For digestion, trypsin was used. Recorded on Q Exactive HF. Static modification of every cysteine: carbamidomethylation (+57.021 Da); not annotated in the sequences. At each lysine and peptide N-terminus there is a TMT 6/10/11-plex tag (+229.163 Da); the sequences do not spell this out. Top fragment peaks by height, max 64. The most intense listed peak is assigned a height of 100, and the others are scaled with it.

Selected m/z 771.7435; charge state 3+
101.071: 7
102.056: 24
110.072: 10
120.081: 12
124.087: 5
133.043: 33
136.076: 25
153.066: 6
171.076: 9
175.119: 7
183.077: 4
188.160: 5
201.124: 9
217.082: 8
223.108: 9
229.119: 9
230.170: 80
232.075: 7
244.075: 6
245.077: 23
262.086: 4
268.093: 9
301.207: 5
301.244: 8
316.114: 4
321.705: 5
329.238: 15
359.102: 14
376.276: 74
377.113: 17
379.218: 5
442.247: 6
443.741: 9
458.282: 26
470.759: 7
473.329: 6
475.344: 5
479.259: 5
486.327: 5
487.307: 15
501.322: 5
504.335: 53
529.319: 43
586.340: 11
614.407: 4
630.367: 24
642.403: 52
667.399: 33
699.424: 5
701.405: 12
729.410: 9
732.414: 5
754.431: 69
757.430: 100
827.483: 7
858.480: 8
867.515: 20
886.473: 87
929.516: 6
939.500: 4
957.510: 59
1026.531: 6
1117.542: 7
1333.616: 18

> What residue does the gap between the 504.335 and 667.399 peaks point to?
With a residue mass of 163.063, tyrosine (Y) matches the gap of 163.064.

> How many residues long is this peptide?
16 residues long.

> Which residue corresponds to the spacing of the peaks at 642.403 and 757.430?
The separation is 115.027, consistent with aspartate (D) at residue mass 115.027.

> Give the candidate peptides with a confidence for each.
VEALDEACTDLLSYQK 99%

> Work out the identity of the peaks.
imm. Q at 101.071, imm. E at 102.056, imm. C(cam) at 133.043, imm. Y at 136.076, LS internal at 201.124, TD internal at 217.082, LD internal at 229.119, intact tag at 230.170, AC internal at 232.075, CT-H2O internal at 244.075, DE internal at 245.077, CT internal at 262.086, a1 at 301.244, DEA internal at 316.114, b1 at 329.238, CTD-H2O internal at 359.102, y1 at 376.276, CTD internal at 377.113, b2 at 458.282, y2-H2O at 486.327, y2-NH3 at 487.307, a3 at 501.322, y2 at 504.335, b3 at 529.319, a4 at 614.407, b4 at 642.403, y3 at 667.399, y4 at 754.431, b5 at 757.430, a6 at 858.480, y5 at 867.515, b6 at 886.473, a7 at 929.516, b7-H2O at 939.500, b7 at 957.510, b8 at 1117.542, b10 at 1333.616

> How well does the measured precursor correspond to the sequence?
m/z calculated: 771.7398. Resulting error: +4.8 ppm.